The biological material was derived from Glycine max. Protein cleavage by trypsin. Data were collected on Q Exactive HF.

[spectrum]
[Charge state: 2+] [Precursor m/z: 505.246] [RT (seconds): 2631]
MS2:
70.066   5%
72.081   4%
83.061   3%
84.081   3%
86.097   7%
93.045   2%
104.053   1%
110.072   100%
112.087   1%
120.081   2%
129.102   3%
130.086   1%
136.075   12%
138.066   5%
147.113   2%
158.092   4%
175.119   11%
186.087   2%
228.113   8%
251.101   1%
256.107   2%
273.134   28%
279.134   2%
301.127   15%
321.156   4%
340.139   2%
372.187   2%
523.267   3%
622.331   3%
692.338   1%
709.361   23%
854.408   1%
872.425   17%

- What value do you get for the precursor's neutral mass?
  That works out to 1008.477 Da: (m/z − 1.00728) × 2.

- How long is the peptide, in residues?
  Length: 8 residues.

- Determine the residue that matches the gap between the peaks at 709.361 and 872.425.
  Gap 163.064: tyrosine (Y), residue mass 163.063.

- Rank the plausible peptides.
  HYSVNAYR 99%

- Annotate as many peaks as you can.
    110.072 imm H
  273.134 a(2)+
  709.361 y(6)+
  872.425 y(7)+
  301.127 b(2)+
  136.075 imm Y
  175.119 y(1)+
  72.081 imm V
  321.156 y(2)-NH3+
  158.092 y(1)-NH3+
  523.267 y(4)+
  622.331 y(5)+
  372.187 internal SVNA
  186.087 internal NA
  112.087 imm R-NH3
  854.408 y(7)-H2O+
  692.338 y(6)-NH3+
  251.101 internal YS